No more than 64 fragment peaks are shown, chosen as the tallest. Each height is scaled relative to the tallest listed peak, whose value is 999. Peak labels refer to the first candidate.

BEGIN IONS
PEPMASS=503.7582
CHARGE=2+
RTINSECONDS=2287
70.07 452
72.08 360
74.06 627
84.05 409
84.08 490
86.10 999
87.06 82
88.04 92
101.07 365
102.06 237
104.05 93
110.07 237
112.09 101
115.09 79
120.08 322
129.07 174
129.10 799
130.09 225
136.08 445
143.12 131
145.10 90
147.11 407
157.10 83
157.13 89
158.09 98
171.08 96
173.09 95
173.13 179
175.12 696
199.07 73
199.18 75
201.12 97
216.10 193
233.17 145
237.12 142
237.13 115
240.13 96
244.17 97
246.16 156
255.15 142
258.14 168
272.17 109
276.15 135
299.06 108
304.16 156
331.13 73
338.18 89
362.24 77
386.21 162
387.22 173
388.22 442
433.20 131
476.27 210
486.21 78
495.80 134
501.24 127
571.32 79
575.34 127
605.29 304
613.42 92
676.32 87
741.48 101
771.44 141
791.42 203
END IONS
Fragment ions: 147.11 is y1; 276.15 is y2; 476.27 is y4; 575.34 is y5; 791.42 is y7; 216.10 is b2; 331.13 is b3; 129.10 is y1-H2O; 130.09 is y1-NH3; 258.14 is y2-H2O; 199.07 is b2-NH3; 74.06 is a1; 72.08 is immonium V; 84.05 is immonium E-H2O; 84.08 is immonium K-NH3; 86.10 is immonium L/I; 87.06 is immonium N; 88.04 is immonium D; 102.06 is immonium E
Proposed peptide: TNDTVSIEK 99%
Mods: none; Chemical formula: C41H71N11O18; Calculated mass: 1005.4979 Da; Precursor mass error: +4.0 ppm; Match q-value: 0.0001; Protein: Activity-dependent neuroprotector homeobox protein 2 (ADNP2, Q6IQ32); Taxon: Homo sapiens; Neutral mass: 1005.502 Da; Order not shown by the fragments: T1-N2, S6-I7

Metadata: Species in the dataset: Homo sapiens and Mus musculus. enzyme=trypsin. Mass spectrometer used: Q Exactive.